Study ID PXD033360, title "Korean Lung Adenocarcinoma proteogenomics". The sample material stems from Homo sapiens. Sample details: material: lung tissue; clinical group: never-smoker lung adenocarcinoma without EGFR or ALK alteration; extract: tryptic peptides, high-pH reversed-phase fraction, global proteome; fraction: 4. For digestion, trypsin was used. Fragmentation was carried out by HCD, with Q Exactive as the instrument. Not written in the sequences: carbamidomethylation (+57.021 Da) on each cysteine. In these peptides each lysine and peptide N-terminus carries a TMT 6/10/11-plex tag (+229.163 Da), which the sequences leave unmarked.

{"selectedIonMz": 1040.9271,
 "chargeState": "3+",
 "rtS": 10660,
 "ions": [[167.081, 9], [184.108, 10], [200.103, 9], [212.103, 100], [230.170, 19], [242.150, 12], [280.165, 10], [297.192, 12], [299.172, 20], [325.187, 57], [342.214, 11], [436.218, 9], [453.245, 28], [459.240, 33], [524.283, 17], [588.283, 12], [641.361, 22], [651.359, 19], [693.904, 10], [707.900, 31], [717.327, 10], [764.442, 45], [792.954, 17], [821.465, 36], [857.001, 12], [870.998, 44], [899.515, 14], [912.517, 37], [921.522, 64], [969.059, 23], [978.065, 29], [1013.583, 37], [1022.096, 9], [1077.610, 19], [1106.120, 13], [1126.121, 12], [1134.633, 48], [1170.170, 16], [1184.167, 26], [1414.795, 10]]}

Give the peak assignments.
mz,ion
641.361,y6
459.240,b2
588.283,b3
717.327,b4
651.359,b7^2
1414.795,b8
707.900,b8^2
764.442,b9^2
792.954,b10^2
821.465,b11^2
870.998,b12^2
921.522,b13^2
978.065,b14^2
1013.583,b15^2
1077.610,b16^2
1106.120,b17^2
1134.633,b18^2
1184.167,b19^2
299.172,y3-H2O
912.517,b13-H2O^2
969.059,b14-H2O^2
1126.121,b18-NH3^2
184.108,PN-CO internal
200.103,AQ internal
212.103,PN internal
242.150,IQ internal
325.187,LPN internal
453.245,PNIQ internal
524.283,PNIQA internal
230.170,cleaved tag

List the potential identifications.
NDEELNKLLGGVTIAQGGVLPNIQAV 0.99

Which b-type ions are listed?
b2, b3, b4, b7, b8, b9, b10, b11, b12, b13, b14, b15, b16, b17, b18 and b19.